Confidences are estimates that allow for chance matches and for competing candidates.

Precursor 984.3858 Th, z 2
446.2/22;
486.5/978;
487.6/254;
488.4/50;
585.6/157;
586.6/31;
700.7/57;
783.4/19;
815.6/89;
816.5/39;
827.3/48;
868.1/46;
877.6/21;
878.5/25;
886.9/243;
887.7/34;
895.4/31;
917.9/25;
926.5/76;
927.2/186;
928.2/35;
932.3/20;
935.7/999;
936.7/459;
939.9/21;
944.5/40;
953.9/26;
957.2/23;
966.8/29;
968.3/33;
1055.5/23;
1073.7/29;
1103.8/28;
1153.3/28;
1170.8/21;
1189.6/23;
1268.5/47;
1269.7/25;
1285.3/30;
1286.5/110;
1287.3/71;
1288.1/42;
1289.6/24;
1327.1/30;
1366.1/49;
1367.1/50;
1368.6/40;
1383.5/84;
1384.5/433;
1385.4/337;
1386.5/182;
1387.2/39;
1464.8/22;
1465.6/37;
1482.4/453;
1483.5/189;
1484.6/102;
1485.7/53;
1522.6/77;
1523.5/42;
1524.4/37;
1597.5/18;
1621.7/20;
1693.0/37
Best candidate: FAQVS(ph)S(ph)DEEDDVPITR
Certainty: 99%
Not ruled out: none close
Mods: phosphorylation on S5 and phosphorylation on S6; Calculated mass: 1966.7598 Da; Bond coverage: 8 of 15; Protein: ASI1-immunoprecipitated protein 3 (AIPP3, Q8RXT5); Residues: 7-22; Observed mass: 1966.757 Da; Stretches of unproven order: F1-Q3, S5-D7, P13-R16
Fragment assignments:
446.2/22 (b4);
486.5/978 (y4);
487.6/254 (y4 isotope);
488.4/50 (unknown);
585.6/157 (y5);
586.6/31 (y5 isotope);
700.7/57 (unknown);
783.4/19 (unknown);
815.6/89 (y7);
816.5/39 (y7 isotope);
827.3/48 (unknown);
868.1/46 (unknown);
877.6/21 (unknown);
878.5/25 (unknown);
886.9/243 (unknown);
887.7/34 (unknown);
895.4/31 (b7);
917.9/25 (unknown);
926.5/76 (b8-H3PO4);
927.2/186 (unknown);
928.2/35 (unknown);
932.3/20 (unknown);
935.7/999 (prec-H3PO4 2+);
936.7/459 (unknown);
939.9/21 (unknown);
944.5/40 (y8);
953.9/26 (unknown);
957.2/23 (unknown);
966.8/29 (unknown);
968.3/33 (unknown);
1055.5/23 (b9-H3PO4);
1073.7/29 (y9);
1103.8/28 (unknown);
1153.3/28 (unknown);
1170.8/21 (unknown);
1189.6/23 (unknown);
1268.5/47 (b10);
1269.7/25 (unknown);
1285.3/30 (unknown);
1286.5/110 (unknown);
1287.3/71 (unknown);
1288.1/42 (unknown);
1289.6/24 (unknown);
1327.1/30 (unknown);
1366.1/49 (unknown);
1367.1/50 (unknown);
1368.6/40 (unknown);
1383.5/84 (b11);
1384.5/433 (unknown);
1385.4/337 (unknown);
1386.5/182 (unknown);
1387.2/39 (unknown);
1464.8/22 (unknown);
1465.6/37 (b12-NH3);
1482.4/453 (unknown);
1483.5/189 (unknown);
1484.6/102 (unknown);
1485.7/53 (unknown);
1522.6/77 (y12);
1523.5/42 (y12 isotope);
1524.4/37 (unknown);
1597.5/18 (unknown);
1621.7/20 (y13);
1693.0/37 (unknown)

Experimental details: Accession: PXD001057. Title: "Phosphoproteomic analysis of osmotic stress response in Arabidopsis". Organism(s): Arabidopsis thaliana. The instrument in this experiment was LTQ Orbitrap. MS2 resolution: low (0.5 m/z tolerance).